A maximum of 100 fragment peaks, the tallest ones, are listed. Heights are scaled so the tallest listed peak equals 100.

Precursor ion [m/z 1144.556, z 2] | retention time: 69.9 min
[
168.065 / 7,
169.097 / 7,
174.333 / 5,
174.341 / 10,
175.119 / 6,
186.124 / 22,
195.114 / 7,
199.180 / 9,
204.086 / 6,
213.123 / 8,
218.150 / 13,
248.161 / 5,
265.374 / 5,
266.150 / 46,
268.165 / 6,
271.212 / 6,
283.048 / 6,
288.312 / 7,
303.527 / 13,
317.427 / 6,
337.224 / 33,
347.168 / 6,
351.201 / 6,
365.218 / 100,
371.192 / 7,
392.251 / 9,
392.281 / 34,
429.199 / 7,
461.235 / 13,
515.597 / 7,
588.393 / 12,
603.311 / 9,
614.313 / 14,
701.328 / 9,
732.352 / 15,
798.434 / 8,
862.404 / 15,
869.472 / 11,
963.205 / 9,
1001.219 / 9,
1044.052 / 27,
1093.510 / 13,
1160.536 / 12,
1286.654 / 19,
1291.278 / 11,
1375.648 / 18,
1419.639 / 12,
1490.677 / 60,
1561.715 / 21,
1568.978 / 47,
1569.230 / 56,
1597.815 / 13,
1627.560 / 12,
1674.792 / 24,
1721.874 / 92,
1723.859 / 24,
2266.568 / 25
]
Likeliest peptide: [Carbamidomethyl]-KLEADLAAMQADLEEAANEAK (75%); alternatively K[Carbamidomethyl]LEADLAAMQADLEEAANEAK (15%)
Localization is not certain.
Precursor neutral mass: 2287.097 Da
Ions assigned (first sequence): [(1490.68, "y14"), (1674.79, "y16"), (186.12, "b1"), (1561.72, "y15"), (732.35, "y7"), (614.31, "b5"), (218.15, "y2"), (461.24, "y4"), (1419.64, "y13"), (1160.54, "y11"), (869.47, "b8"), (603.31, "y6"), (798.43, "b7"), (371.19, "int(ADLA)"), (429.20, "int(LEAD)"), (271.21, "a2")]

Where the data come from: Derived from Schistosoma mansoni. Sample conditions: material: esophageal fragment; time: adult, 45 days after mouse infection. Proteolysis was carried out with trypsin.